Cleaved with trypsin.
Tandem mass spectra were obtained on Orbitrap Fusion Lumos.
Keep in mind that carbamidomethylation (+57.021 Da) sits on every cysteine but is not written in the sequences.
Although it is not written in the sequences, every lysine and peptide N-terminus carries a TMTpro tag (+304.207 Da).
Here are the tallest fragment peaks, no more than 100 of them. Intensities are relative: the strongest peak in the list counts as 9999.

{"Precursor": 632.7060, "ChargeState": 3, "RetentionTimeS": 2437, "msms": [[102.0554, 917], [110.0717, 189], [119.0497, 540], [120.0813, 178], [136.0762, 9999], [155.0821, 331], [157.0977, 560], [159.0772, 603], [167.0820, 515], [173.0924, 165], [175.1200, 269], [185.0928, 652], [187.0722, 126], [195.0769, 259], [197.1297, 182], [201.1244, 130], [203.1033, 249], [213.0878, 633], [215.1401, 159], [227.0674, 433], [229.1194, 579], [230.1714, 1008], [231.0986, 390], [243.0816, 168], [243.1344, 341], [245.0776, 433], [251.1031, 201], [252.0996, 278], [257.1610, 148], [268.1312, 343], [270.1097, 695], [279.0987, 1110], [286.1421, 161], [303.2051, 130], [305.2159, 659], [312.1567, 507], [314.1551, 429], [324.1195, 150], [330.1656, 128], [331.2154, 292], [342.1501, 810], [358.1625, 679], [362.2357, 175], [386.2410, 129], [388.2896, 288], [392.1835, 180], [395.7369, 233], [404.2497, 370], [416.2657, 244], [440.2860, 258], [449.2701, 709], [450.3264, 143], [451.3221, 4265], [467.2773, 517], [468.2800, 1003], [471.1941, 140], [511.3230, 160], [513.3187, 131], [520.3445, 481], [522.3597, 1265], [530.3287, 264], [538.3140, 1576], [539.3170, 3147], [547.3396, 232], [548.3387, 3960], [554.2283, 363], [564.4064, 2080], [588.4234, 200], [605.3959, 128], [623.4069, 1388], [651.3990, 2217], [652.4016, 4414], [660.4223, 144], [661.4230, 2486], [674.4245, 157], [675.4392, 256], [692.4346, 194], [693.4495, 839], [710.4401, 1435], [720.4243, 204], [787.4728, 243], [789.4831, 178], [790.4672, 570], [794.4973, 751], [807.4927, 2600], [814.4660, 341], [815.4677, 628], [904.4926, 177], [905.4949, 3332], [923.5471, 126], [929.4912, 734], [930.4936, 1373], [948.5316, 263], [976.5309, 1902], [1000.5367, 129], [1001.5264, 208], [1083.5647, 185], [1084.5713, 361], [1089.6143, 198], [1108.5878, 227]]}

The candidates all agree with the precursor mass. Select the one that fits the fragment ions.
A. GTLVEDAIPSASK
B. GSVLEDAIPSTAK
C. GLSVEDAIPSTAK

Result: B, GSVLEDAIPSTAK. The number of matched b and y ions is 3 for A, 14 for B and 12 for C.

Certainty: 0.99
Interpreted peaks: 102.06 -> Imm-E | 268.13 -> internal-PST-H2O | 286.14 -> internal-PST | 303.21 -> y3-H2O²⁺ | 305.22 -> intact tag | 358.16 -> internal-LED | 362.24 -> b1 | 395.74 -> y5-NH3²⁺ | 404.25 -> y5²⁺ | 449.27 -> b2 | 451.32 -> y1 | 520.34 -> a3 | 522.36 -> y2 | 530.33 -> b3-H2O | 548.34 -> b3 | 605.40 -> y3-H2O | 623.41 -> y3 | 661.42 -> b4 | 692.43 -> y4-H2O | 710.44 -> y4 | 789.48 -> y5-H2O | 790.47 -> b5 | 807.49 -> y5 | 905.49 -> b6 | 948.53 -> a7 | 976.53 -> b7 | 1089.61 -> b8